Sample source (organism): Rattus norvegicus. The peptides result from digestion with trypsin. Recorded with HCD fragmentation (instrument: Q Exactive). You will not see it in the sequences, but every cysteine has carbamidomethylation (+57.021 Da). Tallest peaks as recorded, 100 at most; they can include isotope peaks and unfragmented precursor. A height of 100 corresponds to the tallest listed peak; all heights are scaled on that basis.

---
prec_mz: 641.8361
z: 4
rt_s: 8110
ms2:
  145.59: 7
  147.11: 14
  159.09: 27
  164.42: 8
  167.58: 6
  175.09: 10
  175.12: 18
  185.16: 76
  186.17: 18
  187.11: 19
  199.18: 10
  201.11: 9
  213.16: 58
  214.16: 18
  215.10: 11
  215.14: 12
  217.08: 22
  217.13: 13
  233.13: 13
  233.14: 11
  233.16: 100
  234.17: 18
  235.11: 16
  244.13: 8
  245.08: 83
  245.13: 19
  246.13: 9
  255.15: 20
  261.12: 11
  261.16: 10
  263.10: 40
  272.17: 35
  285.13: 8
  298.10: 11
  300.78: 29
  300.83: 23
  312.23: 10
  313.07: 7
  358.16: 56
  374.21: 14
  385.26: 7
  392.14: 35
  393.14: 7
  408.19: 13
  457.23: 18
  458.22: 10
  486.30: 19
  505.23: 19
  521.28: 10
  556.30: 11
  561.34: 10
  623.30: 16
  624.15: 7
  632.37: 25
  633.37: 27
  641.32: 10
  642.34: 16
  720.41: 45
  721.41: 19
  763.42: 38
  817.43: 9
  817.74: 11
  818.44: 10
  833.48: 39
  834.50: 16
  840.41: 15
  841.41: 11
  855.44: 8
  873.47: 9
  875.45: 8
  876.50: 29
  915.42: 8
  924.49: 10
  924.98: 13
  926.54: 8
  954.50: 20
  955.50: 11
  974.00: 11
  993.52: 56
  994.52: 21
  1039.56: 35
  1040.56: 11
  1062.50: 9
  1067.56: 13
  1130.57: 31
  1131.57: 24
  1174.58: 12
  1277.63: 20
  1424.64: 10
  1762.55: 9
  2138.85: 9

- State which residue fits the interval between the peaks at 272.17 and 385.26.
  It works out to 113.09, which fits leucine or isoleucine (L/I) (residue mass 113.08).

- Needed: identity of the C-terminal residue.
  Arginine (R).

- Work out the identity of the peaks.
  - y1, 175.12
- y2, 272.17
- y3, 385.26
- y4, 486.30
- y5, 633.37
- y6, 720.41
- y7, 833.48
- y8, 993.52
- y9, 1130.57
- y10, 1277.63
- y13++, 817.43
- y15++, 924.49
- y16++, 974.00
- y20+++, 817.74
- b2, 261.16
- b4, 505.23
- b10, 1174.58
- y2-NH3, 255.15
- b9-H2O++, 521.28
- a2, 233.16
- p+++, 855.44
- int. LVV, 312.23
- int. DEL, 358.16
- int. FDE, 392.14
- int. DELV, 457.23
- int. VDKD, 458.22
- a2 isotope, 234.17
- y6 isotope, 721.41
- y8 isotope, 994.52
- y9 isotope, 1131.57

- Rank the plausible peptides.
    LFDELVVDKDLFHCLSFTIPR [99%]

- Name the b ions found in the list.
  b2, b4 and b10.

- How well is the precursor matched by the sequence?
  The theoretical m/z is 641.8359, which gives an error of +0.3 ppm.

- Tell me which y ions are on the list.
  y1, y2, y3, y4, y5, y6, y7, y8, y9, y10, y13, y15, y16 and y20.